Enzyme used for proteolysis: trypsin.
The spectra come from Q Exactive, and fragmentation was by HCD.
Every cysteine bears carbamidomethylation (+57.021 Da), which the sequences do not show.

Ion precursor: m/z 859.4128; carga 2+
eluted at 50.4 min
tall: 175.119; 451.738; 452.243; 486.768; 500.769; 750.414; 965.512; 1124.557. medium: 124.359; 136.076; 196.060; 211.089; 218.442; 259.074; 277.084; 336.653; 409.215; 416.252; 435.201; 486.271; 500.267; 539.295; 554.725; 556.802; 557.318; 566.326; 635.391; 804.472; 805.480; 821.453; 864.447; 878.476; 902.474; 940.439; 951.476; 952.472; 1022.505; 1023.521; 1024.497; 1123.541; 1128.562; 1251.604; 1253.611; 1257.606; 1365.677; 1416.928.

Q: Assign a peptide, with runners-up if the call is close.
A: IAEM[Oxidation]EYSGAN[Deamidated]SIFLR, probability 98%

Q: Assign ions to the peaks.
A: imm(Y) = 136.08, y1 = 175.12, y5 = 635.39, y6 = 750.41, y7 = 821.45, y8 = 878.48, y9 = 965.51, y10 = 1128.56, y11 = 1257.61

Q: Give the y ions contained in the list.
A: y1, y5, y6, y7, y8, y9, y10 and y11.

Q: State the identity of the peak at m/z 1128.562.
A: The ion observed at m/z 1128.562 is y10. It represents the last 10 residues (YSGANSIFLR), charge 1+.